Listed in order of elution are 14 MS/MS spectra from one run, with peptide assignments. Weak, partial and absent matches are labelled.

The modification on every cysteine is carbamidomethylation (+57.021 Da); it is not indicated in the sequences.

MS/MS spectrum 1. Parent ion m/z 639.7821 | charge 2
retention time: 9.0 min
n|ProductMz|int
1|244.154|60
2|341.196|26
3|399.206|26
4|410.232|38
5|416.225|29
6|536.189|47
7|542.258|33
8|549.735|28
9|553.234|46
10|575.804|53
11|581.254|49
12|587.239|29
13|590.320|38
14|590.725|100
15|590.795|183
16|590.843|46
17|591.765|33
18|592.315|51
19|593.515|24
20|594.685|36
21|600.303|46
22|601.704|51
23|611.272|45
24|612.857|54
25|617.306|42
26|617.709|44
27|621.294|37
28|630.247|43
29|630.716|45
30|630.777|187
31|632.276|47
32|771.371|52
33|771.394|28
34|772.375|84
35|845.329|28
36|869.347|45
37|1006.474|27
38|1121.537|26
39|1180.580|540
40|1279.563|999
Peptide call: RSPS(+79.97)PGNSPSGR 60%; or RS(+79.97)PSPGNSPSGR 30%
The doubt is over which residue is modified.
Annotation under the best match:
b3: 341.196
y4-NH3: 399.206
y4: 416.225
b5-H2O: 587.239
prec-H3PO4^2: 590.795
y6: 617.306
prec-H2O^2: 630.777
y8: 771.371
b8-H2O: 845.329
b11-H3PO4: 1006.474

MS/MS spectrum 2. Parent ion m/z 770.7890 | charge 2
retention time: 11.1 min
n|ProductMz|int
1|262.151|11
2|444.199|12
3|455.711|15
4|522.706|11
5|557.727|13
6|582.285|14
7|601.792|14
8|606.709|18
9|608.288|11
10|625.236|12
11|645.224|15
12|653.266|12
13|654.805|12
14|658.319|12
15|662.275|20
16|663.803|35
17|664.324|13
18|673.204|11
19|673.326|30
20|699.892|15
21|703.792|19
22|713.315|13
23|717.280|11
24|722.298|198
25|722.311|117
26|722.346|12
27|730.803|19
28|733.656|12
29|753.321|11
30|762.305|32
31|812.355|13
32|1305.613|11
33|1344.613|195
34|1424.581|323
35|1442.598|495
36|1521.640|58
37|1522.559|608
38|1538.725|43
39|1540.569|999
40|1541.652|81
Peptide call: ES(+79.97)LSRQDS(+79.97)SESR 40%; or ES(+79.97)LSRQDSS(+79.97)ESR 20%; or ESLS(+79.97)RQDS(+79.97)SESR 15%; or ESLS(+79.97)RQDSS(+79.97)ESR 10%
The doubt is over which residue is modified.
Annotation under the best match:
y2: 262.151
y8^2: 522.706
y5: 645.224
b5: 653.266
y6-H3PO4: 662.275
prec: 1540.569

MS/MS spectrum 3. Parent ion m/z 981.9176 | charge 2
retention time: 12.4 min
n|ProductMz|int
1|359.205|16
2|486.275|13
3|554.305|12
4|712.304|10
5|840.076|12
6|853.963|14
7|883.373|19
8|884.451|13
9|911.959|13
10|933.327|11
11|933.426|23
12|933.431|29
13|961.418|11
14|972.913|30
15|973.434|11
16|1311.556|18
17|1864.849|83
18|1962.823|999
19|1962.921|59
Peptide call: T(+79.97)PASKSPSEGQTATT(+79.97)SPR 10%; or T(+79.97)PASKSPSEGQTATTS(+79.97)PR 10%; or T(+79.97)PASKSPSEGQTAT(+79.97)TSPR 10%; or TPASKS(+79.97)PSEGQTATT(+79.97)SPR 5%
The doubt is over which residue is modified.
Annotation under the best match:
y3: 359.205
y6: 712.304
prec-H2O^2: 972.913
y12: 1311.556
prec: 1962.823

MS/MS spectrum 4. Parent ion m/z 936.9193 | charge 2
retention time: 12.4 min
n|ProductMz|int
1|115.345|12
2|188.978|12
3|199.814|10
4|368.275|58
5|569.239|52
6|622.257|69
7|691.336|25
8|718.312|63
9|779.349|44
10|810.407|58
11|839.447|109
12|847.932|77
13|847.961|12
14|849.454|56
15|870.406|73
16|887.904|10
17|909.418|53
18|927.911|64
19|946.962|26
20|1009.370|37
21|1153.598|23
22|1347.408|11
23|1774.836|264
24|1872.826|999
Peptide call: SS(+79.97)PAAKPGSTPSRPSS(+79.97)AK 20%; or S(+79.97)SPAAKPGSTPSRPSS(+79.97)AK 10%; or SS(+79.97)PAAKPGSTPSRPS(+79.97)SAK 10%; or S(+79.97)SPAAKPGSTPSRPS(+79.97)SAK 5%
The doubt is over which residue is modified.
Annotation under the best match:
y5: 569.239
b6: 622.257
b16-H3PO4^2: 779.349
y8: 909.418
prec-H2O^2: 927.911
y12-H3PO4: 1153.598
prec: 1872.826

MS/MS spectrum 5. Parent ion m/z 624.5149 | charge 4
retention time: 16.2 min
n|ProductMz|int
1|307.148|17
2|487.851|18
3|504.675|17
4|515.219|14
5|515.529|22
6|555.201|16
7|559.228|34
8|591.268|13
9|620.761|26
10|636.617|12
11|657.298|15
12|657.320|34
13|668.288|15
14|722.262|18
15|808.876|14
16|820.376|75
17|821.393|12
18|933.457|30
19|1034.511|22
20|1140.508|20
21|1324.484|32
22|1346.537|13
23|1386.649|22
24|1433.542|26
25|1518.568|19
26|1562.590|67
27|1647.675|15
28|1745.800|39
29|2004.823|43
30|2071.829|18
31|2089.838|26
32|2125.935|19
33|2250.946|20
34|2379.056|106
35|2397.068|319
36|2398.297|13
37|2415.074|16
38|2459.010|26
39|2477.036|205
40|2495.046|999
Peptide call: RDS(+79.97)SSHEETGASHTLYGHGVCK 35%; or RDSS(+79.97)SHEETGASHTLYGHGVCK 30%; or RDSSS(+79.97)HEETGASHTLYGHGVCK 30%
The doubt is over which residue is modified.
Annotation under the best match:
y2: 307.148
b13^3: 487.851
b8^2: 504.675
b5-H3PO4: 515.219
b9^2: 555.201
b15^3: 559.228
y18^3: 657.298
y6: 657.320
b13-H2O^2: 722.262
y15^2: 808.876
y7: 820.376
y8: 933.457
y9: 1034.511
b12: 1324.484
y13: 1386.649
b14: 1562.590
y16: 1745.800
b19-H2O: 2071.829
b19: 2089.838
y20-H3PO4: 2125.935
b21-H3PO4: 2250.946
prec: 2495.046

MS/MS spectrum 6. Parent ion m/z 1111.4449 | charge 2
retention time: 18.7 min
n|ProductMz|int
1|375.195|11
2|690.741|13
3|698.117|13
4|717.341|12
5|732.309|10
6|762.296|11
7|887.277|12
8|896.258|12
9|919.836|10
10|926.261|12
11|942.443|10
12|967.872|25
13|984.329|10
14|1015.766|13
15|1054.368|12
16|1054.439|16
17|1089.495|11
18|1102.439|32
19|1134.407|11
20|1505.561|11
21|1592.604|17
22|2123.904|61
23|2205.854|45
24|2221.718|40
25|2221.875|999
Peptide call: SSLVNESENQSSSS(+79.97)DSEAER 15%; or SSLVNESENQSSS(+79.97)SDSEAER 10%; or SSLVNESENQS(+79.97)SSSDSEAER 10%; or SSLVNESENQSSSSDS(+79.97)EAER 10%
The doubt is over which residue is modified.
Annotation under the best match:
y3: 375.195
b7: 717.341
y17^2: 967.872
prec-H2O^2: 1102.439
y10: 1134.407
y13: 1505.561
y14: 1592.604
prec: 2221.875

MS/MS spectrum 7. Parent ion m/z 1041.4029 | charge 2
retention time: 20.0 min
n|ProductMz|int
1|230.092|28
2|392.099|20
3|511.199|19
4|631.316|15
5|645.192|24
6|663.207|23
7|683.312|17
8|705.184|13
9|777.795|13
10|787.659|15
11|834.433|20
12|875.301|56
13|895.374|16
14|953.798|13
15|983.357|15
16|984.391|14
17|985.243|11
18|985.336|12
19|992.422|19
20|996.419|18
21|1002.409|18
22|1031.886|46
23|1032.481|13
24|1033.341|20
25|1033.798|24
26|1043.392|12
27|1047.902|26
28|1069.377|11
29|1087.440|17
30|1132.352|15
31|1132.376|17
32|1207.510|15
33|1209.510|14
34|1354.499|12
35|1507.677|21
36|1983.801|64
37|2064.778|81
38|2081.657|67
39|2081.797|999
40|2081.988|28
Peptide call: S(+79.97)HSPSSPDPDTPS(+79.97)PVGDSR 25%; or SHS(+79.97)PSSPDPDTPS(+79.97)PVGDSR 10%; or S(+79.97)HSPSSPDPDT(+79.97)PSPVGDSR 10%; or S(+79.97)HSPSSPDPDTPSPVGDS(+79.97)R 5%
The doubt is over which residue is modified.
Annotation under the best match:
b3: 392.099
b6-H2O: 645.192
b6: 663.207
b8: 875.301
prec-H3PO4^2: 992.422
b10-H2O: 1069.377
y11: 1207.510
b13-H3PO4: 1354.499
prec: 2081.797

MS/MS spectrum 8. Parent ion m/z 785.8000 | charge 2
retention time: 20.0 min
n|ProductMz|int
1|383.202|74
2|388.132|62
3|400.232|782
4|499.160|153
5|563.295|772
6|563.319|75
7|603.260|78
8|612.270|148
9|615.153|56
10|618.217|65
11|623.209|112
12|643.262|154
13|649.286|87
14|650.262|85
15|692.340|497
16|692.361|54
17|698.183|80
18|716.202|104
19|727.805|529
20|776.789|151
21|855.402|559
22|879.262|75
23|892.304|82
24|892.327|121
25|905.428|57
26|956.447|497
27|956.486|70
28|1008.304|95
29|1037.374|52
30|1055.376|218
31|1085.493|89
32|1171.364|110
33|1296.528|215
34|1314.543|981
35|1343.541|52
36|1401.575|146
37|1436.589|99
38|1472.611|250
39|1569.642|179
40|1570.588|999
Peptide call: ASS(+79.97)CETYEYPQR 80%; or AS(+79.97)SCETYEYPQR 15%
The doubt is over which residue is modified.
Annotation under the best match:
y3-NH3: 383.202
b4-H3PO4: 388.132
y3: 400.232
y4: 563.295
b5: 615.153
b6-H3PO4: 618.217
y5: 692.340
b6-H2O: 698.183
b6: 716.202
prec-H2O^2: 776.789
y6: 855.402
b7: 879.262
y7: 956.447
b8: 1008.304
y8: 1085.493
b9: 1171.364
y10-H3PO4: 1314.543
y11-H3PO4: 1401.575
prec: 1570.588

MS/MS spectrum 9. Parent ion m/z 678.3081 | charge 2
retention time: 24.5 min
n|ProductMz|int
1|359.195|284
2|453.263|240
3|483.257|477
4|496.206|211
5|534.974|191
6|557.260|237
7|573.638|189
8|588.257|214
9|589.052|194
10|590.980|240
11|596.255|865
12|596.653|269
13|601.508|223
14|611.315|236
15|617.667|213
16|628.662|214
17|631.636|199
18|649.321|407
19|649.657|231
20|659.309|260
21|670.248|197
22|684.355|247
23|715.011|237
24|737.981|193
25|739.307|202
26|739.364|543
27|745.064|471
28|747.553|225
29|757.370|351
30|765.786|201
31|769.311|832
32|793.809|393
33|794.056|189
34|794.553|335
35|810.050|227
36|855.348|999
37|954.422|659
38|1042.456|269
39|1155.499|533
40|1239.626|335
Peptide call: SLNSVVTS(+79.97)EPDK 85%; or SLNSVVT(+79.97)SEPDK 5%
The doubt is over which residue is modified.
Mass error: -0.1 ppm | Share of listed intensity explained: 29%
Annotation under the best match:
y3: 359.195
b5-H2O: 483.257
y5-H3PO4: 557.260
b7-NH3: 684.355
y7-H3PO4: 757.370
y7: 855.348
y8: 954.422
y10: 1155.499

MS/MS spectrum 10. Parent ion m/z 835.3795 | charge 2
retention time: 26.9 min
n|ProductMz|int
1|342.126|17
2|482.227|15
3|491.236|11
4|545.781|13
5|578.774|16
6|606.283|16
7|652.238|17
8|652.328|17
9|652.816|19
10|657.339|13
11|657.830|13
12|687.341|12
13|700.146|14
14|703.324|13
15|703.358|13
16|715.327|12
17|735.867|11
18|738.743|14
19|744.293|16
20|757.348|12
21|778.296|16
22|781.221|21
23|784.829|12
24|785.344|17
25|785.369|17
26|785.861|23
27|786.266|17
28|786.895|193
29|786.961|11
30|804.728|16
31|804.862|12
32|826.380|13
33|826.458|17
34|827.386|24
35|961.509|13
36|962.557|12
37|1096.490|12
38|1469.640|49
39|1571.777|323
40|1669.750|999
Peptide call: TVS(+79.97)PDEITTRPMDK 90%
Mass error: +0.9 ppm | Share of listed intensity explained: 53%
Annotation:
b5-H3PO4: 482.227
y9^2: 545.781
y13-H3PO4^2: 735.867
prec-H2O^2: 826.380
y8: 961.509
y12: 1469.640
prec: 1669.750

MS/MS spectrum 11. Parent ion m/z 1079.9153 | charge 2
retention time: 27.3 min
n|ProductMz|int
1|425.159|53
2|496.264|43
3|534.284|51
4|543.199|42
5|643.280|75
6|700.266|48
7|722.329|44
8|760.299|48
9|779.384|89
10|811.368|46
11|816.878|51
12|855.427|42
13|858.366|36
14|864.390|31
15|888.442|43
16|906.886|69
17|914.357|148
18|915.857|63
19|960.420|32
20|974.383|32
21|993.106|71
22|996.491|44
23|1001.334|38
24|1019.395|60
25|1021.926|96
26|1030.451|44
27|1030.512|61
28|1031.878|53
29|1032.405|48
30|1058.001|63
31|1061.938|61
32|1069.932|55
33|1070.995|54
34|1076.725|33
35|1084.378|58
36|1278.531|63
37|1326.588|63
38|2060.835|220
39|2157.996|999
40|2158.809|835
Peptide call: SMNPNVSMVS(+79.97)SASSS(+79.97)PSSSR 20%; or SMNPNVSMVS(+79.97)SASSSPSSS(+79.97)R 5%; or SMNPNVSMVS(+79.97)SASSSPSS(+79.97)SR 5%; or SMNPNVSMVS(+79.97)SASSSPS(+79.97)SSR 5%
The doubt is over which residue is modified.
Annotation under the best match:
b6: 643.280
y6: 700.266
b9: 960.420
y10: 1032.405
prec: 2158.809

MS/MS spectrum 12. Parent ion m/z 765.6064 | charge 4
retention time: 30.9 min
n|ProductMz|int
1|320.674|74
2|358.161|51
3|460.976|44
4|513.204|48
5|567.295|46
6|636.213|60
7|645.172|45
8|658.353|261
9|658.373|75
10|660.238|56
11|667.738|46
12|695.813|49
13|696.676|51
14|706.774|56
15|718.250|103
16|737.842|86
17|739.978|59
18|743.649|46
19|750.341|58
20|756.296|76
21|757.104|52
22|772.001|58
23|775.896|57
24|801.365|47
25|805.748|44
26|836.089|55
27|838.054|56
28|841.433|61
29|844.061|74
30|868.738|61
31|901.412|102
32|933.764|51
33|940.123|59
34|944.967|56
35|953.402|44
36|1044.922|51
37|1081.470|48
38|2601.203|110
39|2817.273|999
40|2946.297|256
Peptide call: LEDTAGDTGHSSLEAPRS(+79.97)PDTLAPVASER 60%; or LEDTAGDTGHSSLEAPRSPDT(+79.97)LAPVASER 20%
The doubt is over which residue is modified.
Annotation under the best match:
y6-H2O^2: 320.674
b3: 358.161
y6: 658.353
b21^3: 739.978
b23^3: 801.365
y24^3: 844.061
y26^3: 901.412
y17^2: 944.967
y25: 2601.203
y27: 2817.273
y28: 2946.297

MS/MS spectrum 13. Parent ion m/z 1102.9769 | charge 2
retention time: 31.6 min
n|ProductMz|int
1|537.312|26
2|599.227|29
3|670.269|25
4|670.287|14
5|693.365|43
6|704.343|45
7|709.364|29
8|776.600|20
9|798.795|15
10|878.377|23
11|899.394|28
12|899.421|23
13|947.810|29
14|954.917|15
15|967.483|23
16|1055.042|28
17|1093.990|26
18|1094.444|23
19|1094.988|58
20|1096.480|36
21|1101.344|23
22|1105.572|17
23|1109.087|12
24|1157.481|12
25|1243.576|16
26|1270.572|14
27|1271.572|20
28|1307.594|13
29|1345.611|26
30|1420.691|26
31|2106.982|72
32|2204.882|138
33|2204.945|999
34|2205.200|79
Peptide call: APEEGDAEVMQLGSSS(+79.97)PPPAR 65%; or APEEGDAEVMQLGSS(+79.97)SPPPAR 15%; or APEEGDAEVMQLGS(+79.97)SSPPPAR 5%
The doubt is over which residue is modified.
Annotation under the best match:
y5: 537.312
b6: 599.227
b7: 670.269
y7-H3PO4: 693.365
y8: 878.377
prec-H2O^2: 1093.990
b11: 1157.481
b12: 1270.572
b12 isotope: 1271.572
y12: 1307.594
prec: 2204.945

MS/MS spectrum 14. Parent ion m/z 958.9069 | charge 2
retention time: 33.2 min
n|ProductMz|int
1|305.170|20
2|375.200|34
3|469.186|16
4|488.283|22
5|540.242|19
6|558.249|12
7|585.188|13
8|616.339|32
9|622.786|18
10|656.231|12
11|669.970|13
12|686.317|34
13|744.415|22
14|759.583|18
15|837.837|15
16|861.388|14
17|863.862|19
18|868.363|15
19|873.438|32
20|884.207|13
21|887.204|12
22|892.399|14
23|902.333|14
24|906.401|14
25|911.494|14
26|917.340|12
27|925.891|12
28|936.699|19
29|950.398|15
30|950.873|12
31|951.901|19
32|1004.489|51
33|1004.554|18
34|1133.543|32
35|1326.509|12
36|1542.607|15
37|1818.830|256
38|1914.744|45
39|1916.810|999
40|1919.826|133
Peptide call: ATAS(+79.97)SSAQEMEQQLAER 30%; or ATASSS(+79.97)AQEMEQQLAER 30%; or ATASS(+79.97)SAQEMEQQLAER 25%; or AT(+79.97)ASSSAQEMEQQLAER 10%
The doubt is over which residue is modified.
Annotation under the best match:
y3: 375.200
y4: 488.283
b7-H3PO4: 558.249
b6: 585.188
y5: 616.339
y10-NH3^2: 622.786
b7: 656.231
b8-H3PO4: 686.317
y15-H2O^2: 863.862
y7: 873.438
prec-NH3^2: 950.398
y8: 1004.489
y9: 1133.543
b14: 1542.607
prec: 1916.810

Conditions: In terms of species, the sample is from Homo sapiens. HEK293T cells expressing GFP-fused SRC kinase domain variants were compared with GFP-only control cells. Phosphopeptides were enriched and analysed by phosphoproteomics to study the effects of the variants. Sample conditions: strain: HEK293T; material: cell lysate; extract: TiO2 phosphopeptide enrichment; genotype: GFP only (control). The digesting enzyme was trypsin.